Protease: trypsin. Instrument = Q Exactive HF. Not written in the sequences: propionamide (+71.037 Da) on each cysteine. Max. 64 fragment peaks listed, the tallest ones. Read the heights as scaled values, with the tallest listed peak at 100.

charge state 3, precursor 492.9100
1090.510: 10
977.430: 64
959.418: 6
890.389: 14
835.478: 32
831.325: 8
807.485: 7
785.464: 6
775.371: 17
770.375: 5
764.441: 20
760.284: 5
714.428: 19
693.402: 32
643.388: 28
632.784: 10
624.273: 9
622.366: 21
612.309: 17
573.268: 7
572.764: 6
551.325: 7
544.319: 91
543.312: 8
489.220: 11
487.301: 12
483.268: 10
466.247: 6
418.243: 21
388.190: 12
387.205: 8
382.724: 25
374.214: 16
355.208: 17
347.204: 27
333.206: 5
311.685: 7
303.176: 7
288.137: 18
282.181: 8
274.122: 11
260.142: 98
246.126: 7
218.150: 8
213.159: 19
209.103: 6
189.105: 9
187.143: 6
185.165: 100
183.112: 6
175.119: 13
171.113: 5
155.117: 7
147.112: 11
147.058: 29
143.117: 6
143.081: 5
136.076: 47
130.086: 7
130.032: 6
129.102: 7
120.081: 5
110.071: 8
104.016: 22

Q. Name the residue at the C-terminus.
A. Lysine, K.

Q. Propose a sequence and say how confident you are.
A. LVCISDYEQHAK, probability 0.99

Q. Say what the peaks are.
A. [(147.112, "y(1)"), (218.150, "y(2)"), (355.208, "y(3)"), (483.268, "y(4)"), (612.309, "y(5)"), (775.371, "y(6)"), (388.190, "y(6)++"), (977.430, "y(8)"), (489.220, "y(8)++"), (1090.510, "y(9)"), (632.784, "y(10)++"), (213.159, "b(2)"), (387.205, "b(3)"), (129.102, "y(1)-H2O"), (130.086, "y(1)-NH3"), (959.418, "y(8)-H2O"), (624.273, "y(10)-NH3++"), (185.165, "a(2)"), (110.071, "imm(H)"), (136.076, "imm(Y)")]
Probably mixed in: TRPPVAAAAVGLAQR (3+), giving y(1) 175.119, y(2) 303.176, y(3) 374.214, y(4) 487.301, y(5) 544.319, b(6) 622.366, y(6) 643.388, b(7) 693.402, y(7) 714.428, b(8) 764.441, y(8) 785.464, b(9) 835.478